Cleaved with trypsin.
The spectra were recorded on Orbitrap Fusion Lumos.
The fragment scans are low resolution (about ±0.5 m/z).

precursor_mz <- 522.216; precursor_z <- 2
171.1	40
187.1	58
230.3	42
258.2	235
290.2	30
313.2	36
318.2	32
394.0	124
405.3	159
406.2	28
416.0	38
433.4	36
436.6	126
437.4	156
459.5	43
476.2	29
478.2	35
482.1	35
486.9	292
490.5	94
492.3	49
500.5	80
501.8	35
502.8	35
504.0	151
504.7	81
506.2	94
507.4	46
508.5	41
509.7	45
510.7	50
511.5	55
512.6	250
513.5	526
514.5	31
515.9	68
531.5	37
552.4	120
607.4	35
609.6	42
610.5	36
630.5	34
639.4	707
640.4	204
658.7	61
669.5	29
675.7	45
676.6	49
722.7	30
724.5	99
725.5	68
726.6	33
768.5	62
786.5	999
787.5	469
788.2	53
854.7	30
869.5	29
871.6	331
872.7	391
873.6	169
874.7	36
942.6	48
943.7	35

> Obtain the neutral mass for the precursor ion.
1042.417 Da [(m/z − 1.00728) × 2].

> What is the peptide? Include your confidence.
AWM(ox)SDFDR
Est. probability: 99%

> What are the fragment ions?
786.5 y6+; 639.4 y5+; 513.5 p-H2O++; 787.5 y6+ 13C; 486.9 y7++; 258.2 b2+; 640.4 y5+ 13C; 405.3 b3+; 437.4 y3+; 394.0 y6++; 552.4 y4+; 492.3 b4+; 230.3 a2+; 607.4 b5+; 290.2 y2+; 869.5 b7+; 406.2 b3+ 13C